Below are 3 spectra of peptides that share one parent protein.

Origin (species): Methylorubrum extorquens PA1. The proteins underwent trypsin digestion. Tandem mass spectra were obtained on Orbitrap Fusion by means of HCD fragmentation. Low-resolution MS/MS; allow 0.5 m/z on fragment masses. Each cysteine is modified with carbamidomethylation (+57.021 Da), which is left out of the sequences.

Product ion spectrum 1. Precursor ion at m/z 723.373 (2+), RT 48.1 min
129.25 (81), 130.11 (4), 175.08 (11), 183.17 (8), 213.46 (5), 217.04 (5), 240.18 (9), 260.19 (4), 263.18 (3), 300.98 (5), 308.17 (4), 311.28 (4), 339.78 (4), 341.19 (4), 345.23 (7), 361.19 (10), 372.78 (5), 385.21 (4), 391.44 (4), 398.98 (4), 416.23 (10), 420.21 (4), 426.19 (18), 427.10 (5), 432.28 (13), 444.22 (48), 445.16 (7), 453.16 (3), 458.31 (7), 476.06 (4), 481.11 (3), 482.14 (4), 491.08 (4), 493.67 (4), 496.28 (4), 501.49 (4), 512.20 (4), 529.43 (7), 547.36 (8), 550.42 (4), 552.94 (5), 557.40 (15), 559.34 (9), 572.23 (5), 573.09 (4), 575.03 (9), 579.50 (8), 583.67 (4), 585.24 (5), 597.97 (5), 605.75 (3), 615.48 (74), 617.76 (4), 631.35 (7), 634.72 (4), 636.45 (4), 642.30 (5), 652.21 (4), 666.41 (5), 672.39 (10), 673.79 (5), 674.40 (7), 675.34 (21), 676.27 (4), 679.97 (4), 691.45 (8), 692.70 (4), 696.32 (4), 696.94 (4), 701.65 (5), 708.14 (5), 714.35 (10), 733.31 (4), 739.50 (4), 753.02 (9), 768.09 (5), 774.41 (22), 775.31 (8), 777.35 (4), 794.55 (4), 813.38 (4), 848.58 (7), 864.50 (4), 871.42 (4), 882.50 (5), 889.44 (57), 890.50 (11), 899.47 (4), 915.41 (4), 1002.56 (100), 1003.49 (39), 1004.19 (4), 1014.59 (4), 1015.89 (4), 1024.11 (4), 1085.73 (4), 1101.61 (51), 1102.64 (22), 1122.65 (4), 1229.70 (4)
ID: SEKVIDVQDAWR
Confidence: 99%
Identified fragments: 175.08 y1 | 217.04 b2 | 345.23 b3 | 361.19 y2 | 416.23 a4 | 426.19 b4-H2O | 427.10 b4-H2O M+1 | 432.28 y3 | 444.22 b4 | 445.16 b4 M+1 | 547.36 y4 | 557.40 b5 | 615.48 y10++ | 672.39 b6 | 675.34 y5 | 676.27 y5 M+1 | 714.35 parent-H2O++ | 774.41 y6 | 775.31 y6 M+1 | 882.50 b8-NH3 | 889.44 y7 | 890.50 y7 M+1 | 899.47 b8 | 1002.56 y8 | 1003.49 y8 M+1 | 1014.59 b9 | 1101.61 y9 | 1102.64 y9 M+1 | 1229.70 y10

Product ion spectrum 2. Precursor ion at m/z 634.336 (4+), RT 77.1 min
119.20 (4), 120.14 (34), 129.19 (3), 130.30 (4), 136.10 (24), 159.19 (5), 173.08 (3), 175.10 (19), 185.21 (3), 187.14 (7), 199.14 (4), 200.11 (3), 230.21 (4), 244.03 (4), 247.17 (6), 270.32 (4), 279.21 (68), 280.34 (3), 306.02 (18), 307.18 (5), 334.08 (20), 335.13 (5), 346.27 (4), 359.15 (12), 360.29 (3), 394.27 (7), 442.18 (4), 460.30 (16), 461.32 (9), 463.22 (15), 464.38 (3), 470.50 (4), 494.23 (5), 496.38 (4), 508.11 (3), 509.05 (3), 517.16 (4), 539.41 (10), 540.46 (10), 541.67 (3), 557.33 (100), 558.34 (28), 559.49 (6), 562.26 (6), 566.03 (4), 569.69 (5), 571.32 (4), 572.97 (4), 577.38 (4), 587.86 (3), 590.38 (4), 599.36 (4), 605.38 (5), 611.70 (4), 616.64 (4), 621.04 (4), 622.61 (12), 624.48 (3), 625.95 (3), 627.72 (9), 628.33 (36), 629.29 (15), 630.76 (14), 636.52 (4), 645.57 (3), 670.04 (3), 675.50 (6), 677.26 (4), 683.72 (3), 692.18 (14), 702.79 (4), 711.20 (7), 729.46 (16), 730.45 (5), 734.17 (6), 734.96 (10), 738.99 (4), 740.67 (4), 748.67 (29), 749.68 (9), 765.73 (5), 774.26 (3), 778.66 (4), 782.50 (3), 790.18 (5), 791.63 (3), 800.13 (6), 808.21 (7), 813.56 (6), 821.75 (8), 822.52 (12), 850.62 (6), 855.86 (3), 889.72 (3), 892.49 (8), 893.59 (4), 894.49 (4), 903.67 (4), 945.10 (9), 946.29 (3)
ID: FWEVIDKHNVNIFYTAPTAIR
Confidence: 99%
Identified fragments: 120.14 F immonium | 136.10 Y immonium | 175.10 y1 | 279.21 y5++ | 334.08 b2 | 359.15 y3 | 360.29 y3 M+1 | 460.30 y4 | 463.22 b3 | 464.38 b3 M+1 | 557.33 y5 | 558.34 y5 M+1 | 562.26 b4 | 628.33 y6 | 629.29 y6 M+1 | 692.18 b11++ | 729.46 y7 | 730.45 y7 M+1 | 748.67 b12++ | 821.75 b13++ | 892.49 y8 | 893.59 y8 M+1 | 945.10 b15-H2O++

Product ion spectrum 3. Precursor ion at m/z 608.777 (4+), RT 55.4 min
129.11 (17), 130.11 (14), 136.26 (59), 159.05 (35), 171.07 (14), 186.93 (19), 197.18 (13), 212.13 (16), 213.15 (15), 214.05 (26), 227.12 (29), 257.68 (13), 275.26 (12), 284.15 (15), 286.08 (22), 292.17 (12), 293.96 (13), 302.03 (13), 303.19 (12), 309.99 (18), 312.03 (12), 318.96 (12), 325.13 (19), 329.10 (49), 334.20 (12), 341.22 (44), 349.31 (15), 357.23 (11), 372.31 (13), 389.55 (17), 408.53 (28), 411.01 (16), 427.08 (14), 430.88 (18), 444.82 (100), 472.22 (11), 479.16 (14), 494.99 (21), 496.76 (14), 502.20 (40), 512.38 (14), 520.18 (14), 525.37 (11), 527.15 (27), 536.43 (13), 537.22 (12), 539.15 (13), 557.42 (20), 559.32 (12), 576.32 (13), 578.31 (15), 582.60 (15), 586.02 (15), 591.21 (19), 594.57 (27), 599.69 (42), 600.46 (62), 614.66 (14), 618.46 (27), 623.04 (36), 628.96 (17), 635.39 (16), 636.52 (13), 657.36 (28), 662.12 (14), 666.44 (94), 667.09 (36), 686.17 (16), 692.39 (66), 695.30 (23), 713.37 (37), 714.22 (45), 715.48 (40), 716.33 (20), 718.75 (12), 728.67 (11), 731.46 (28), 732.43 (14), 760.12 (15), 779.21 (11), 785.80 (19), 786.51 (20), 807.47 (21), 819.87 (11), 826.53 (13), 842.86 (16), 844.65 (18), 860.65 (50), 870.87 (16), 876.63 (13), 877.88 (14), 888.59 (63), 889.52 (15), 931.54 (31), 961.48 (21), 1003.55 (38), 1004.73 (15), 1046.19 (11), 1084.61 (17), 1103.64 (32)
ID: YKEMYEASVSGPETFWGEHGK
Confidence: 99%
Identified fragments: 129.11 y1-H2O | 136.26 Y immonium | 159.05 W immonium | 292.17 b2 | 341.22 y3 | 444.82 y12+++ | 502.20 b8++ | 527.15 y5 | 623.04 y11++ | 666.44 y12++ | 713.37 y6 | 715.48 b5 | 716.33 b5 M+1 | 860.65 b15++ or y7 | 961.48 y8

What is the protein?
Acetyl-coenzyme A synthetase (acsA, A9W5V0).

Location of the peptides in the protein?
SEKVIDVQDAWR (2-13), YKEMYEASVSGPETFWGEHGK (23-43), FWEVIDKHNVNIFYTAPTAIR (341-361).

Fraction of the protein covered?
The peptides include 54 of the 649 residues of the protein (8%).